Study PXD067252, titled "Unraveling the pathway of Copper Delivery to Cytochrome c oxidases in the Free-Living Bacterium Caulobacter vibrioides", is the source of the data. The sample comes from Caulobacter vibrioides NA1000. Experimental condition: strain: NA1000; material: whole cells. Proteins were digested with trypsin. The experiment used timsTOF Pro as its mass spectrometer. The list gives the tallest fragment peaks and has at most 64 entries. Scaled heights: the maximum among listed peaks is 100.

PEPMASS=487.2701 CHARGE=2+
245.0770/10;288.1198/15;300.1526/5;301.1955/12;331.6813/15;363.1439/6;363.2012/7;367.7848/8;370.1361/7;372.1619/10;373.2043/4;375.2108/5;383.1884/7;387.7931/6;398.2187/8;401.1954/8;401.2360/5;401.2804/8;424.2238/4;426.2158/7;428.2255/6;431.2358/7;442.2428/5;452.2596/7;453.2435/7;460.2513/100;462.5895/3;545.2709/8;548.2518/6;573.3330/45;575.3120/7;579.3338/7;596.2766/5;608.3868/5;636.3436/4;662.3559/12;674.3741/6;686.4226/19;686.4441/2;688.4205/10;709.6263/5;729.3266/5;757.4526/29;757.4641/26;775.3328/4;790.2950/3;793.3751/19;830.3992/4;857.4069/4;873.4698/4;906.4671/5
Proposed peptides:
- TDALLPSTR, very strong, 99%
Elemental formula: C41H72N12O15
Calculated monoisotopic mass: 972.5240 Da
Precursor mass error: +1.7 ppm
Backbone bonds with an ion: 5 of 8
Protein: Single domain receiver protein CleA (cleA, A0A0H3C5X2)
Order not shown by the fragments: T1-D2, S7-R9
Matched peaks:
245.0770/10 unassigned;288.1198/15 b3;300.1526/5 internal DAL;301.1955/12 unassigned;331.6813/15 unassigned;363.1439/6 unassigned;363.2012/7 y3;367.7848/8 unassigned;370.1361/7 unassigned;372.1619/10 unassigned;373.2043/4 unassigned;375.2108/5 unassigned;383.1884/7 b4-H2O;387.7931/6 unassigned;398.2187/8 unassigned;401.1954/8 b4;401.2360/5 unassigned;401.2804/8 unassigned;424.2238/4 unassigned;426.2158/7 unassigned;428.2255/6 y8-NH3++;431.2358/7 unassigned;442.2428/5 y4-H2O;452.2596/7 unassigned;453.2435/7 unassigned;460.2513/100 y4;462.5895/3 unassigned;545.2709/8 unassigned;548.2518/6 unassigned;573.3330/45 y5;575.3120/7 unassigned;579.3338/7 unassigned;596.2766/5 unassigned;608.3868/5 unassigned;636.3436/4 unassigned;662.3559/12 unassigned;674.3741/6 unassigned;686.4226/19 y6;686.4441/2 unassigned;688.4205/10 unassigned;709.6263/5 unassigned;729.3266/5 unassigned;757.4526/29 y7;757.4641/26 unassigned;775.3328/4 unassigned;790.2950/3 unassigned;793.3751/19 unassigned;830.3992/4 unassigned;857.4069/4 unassigned;873.4698/4 unassigned;906.4671/5 unassigned